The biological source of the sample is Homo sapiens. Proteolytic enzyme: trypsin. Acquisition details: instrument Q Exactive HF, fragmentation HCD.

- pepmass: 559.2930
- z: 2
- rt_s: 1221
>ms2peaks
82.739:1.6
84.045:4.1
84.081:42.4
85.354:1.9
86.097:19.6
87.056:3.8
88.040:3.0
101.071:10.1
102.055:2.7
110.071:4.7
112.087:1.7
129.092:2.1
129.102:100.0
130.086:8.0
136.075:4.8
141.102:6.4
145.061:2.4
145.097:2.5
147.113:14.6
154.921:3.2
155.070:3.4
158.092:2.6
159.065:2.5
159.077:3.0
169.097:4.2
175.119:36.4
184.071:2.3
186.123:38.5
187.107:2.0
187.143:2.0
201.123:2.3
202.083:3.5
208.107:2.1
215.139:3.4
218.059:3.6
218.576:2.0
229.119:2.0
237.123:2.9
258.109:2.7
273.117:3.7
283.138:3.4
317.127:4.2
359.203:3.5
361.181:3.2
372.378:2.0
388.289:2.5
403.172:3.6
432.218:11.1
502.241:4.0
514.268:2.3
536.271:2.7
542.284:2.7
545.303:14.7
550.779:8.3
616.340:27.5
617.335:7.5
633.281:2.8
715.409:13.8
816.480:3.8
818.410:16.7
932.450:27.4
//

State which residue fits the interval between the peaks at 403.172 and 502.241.
Taking the difference yields 99.069, in agreement with valine (V), residue mass 99.068.

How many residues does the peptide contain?
It contains 11 residues.

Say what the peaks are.
imm. K-NH3	84.081
imm. L/I	86.097
imm. N	87.056
imm. D	88.040
imm. R-NH3	112.087
y1-NH3	158.092
b2-NH3	169.097
y1	175.119
b2	186.123
internal NC	218.059
internal AAD	258.109
y2-NH3	273.117
b3-NH3	283.138
internal NCV	317.127
y3	361.181
b4	403.172
y4	432.218
b5	502.241
y5	545.303
precursor-NH3^2	550.779
y6	616.340
y7	715.409
y8	818.410
y9	932.450

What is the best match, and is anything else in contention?
GKNCVAIAADR, near certain, 99%